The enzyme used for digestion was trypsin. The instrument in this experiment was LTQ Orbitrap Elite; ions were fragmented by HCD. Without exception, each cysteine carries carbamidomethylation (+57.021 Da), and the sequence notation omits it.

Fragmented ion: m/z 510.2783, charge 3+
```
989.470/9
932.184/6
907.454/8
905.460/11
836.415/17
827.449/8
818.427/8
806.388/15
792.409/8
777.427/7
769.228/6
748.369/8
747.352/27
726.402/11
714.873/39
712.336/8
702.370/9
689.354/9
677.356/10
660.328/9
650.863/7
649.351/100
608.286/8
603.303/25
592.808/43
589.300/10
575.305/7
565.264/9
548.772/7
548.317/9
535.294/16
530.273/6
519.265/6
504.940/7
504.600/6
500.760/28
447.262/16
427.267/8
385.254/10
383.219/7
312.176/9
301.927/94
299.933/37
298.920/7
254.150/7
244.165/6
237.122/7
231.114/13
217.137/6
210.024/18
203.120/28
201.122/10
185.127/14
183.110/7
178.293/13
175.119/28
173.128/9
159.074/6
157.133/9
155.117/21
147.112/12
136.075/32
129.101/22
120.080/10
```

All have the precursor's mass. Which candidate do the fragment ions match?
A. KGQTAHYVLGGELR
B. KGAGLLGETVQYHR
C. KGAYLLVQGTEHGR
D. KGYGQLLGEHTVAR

Choice B, KGAGLLGETVQYHR. Matching the b and y ions to the spectrum gives 1 for A, 8 for B, 2 for C and 2 for D.

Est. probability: 99%
Matched peaks:
120.080	b3-18^2+
136.075	immonium Y
175.119	y1
312.176	y2
427.267	b5
504.600	p-17^3+
603.303	y4
702.370	y5
726.402	b8
827.449	b9
989.470	y8